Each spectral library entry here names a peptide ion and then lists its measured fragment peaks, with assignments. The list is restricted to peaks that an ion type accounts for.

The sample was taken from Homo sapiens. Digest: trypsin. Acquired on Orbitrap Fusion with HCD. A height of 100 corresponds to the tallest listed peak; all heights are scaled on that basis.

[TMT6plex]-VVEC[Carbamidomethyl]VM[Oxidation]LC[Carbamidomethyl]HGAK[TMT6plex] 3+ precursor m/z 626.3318
110.071	29	Imm-H
133.043	10	Imm-C(cam)
230.170	23	whole tag
301.244	4	a1
321.200	26	y4++
329.238	8	b1
376.275	27	y1
401.215	10	y5++
428.307	6	b2
447.313	17	y2
457.757	5	y6++
504.334	80	y3
557.351	12	b3
605.001	100	parent-CH4SO+++
620.327	8	parent-H2O+++
641.394	47	y4
689.384	4	a4
717.381	26	b4
774.877	5	y11++
788.455	10	a5
801.425	24	y5
816.450	33	b5
899.486	20	b6-CH4SO
914.509	8	y6
963.485	17	b6
997.547	6	y7-CH4SO
1012.573	12	b7-CH4SO
1076.566	9	b7
1172.601	10	b8-CH4SO
1236.596	6	b8
How sure: very strong

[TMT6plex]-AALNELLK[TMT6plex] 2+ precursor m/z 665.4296
230.170	85	whole tag
273.212	16	a1
301.207	37	b1
344.250	6	a2
372.244	41	b2
376.276	100	y1
485.329	28	b3
489.360	51	y2
599.370	17	b4
602.444	32	y3
656.424	10	parent-H2O++
656.918	26	parent-NH3++
657.418	29	parent-NH3++ isotope
700.423	8	a5
728.415	40	b5
731.488	14	y4
841.498	45	b6
845.531	43	y5
954.584	33	b7
958.612	30	y6
1029.650	32	y7
How sure: very strong

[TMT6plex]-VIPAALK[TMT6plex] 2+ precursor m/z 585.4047
169.097	1	internal-PA
230.170	26	whole tag
240.134	2	internal-PAA
301.244	16	a1
329.238	53	b1
353.217	1	internal-IPAA
364.747	3	y5++
376.276	16	y1
414.328	8	a2
421.289	2	y6++
442.323	55	b2
489.360	8	y2
560.397	9	y3
610.412	3	b4
631.435	6	y4
681.451	6	b5
728.488	100	y5
794.537	4	b6
841.572	25	y6
How sure: very strong

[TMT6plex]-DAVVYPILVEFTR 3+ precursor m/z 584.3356
120.081	4	Imm-F
136.076	55	Imm-Y
158.092	1	y1-NH3
175.119	7	y1
183.149	21	internal-PI-CO
185.165	3	internal-LV-CO
211.144	12	internal-PI
213.160	2	internal-LV
229.118	2	internal-VE
230.170	2	whole tag
233.128	1	internal-YP-CO
249.123	1	internal-FT
259.140	3	y2-NH3
261.123	2	internal-YP
276.167	2	y2
324.228	5	internal-PIL
342.202	1	internal-LVE
345.197	3	b1
388.239	2	a2
406.209	3	y3-NH3
416.234	13	b2
423.235	11	y3
487.309	6	a3
487.787	4	y8++
515.303	52	b3
534.269	1	y4-H2O
535.250	1	y4-NH3
552.278	19	y4
586.377	6	a4
614.372	100	b4
634.322	1	y5-NH3
651.347	37	y5
747.410	1	y6-NH3
749.441	6	a5
764.431	62	y6
777.435	61	b5
874.488	2	b6
877.515	20	y7
974.568	38	y8
987.574	7	b7
1137.632	2	y9
How sure: very strong

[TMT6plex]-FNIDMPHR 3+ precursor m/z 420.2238
104.053	19	Imm-M
110.071	6	Imm-H
112.087	1	Imm-R-NH3
120.081	1	Imm-F
156.593	2	y2++
157.108	1	y1-H2O
158.092	3	y1-NH3
175.119	39	y1
205.119	14	y3++
207.124	3	internal-PH-CO
229.118	2	internal-ID
230.170	14	whole tag
235.119	12	internal-PH
270.639	1	y4++
294.167	2	y2-H2O
295.151	9	y2-NH3
312.178	19	y2
349.244	7	a1
377.239	29	b1
391.220	3	y3-H2O
392.204	11	y3-NH3
409.231	77	y3
463.287	14	a2
491.282	100	b2
522.260	1	y4-H2O
523.242	2	y4-NH3
540.272	28	y4
576.371	12	a3
604.366	18	b3
638.275	2	y5-NH3
655.299	19	y5
702.367	5	b4-NH3
719.393	63	b4
850.435	2	b5
How sure: very strong

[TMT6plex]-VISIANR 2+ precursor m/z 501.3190
112.087	15	Imm-R-NH3
158.092	21	y1-NH3
175.119	98	y1
230.170	100	whole tag
272.135	36	y2-NH3
301.243	38	a1
329.238	59	b1
343.172	13	y3-NH3
360.199	9	y3
442.323	37	b2
473.284	10	y4
492.314	26	parent-H2O++
492.808	53	parent-NH3++
511.345	15	b3-H2O
529.355	77	b3
560.315	34	y5
614.444	15	a4
624.428	21	b4-H2O
642.439	70	b4
673.400	94	y6
713.477	76	b5
827.526	31	b6
How sure: very strong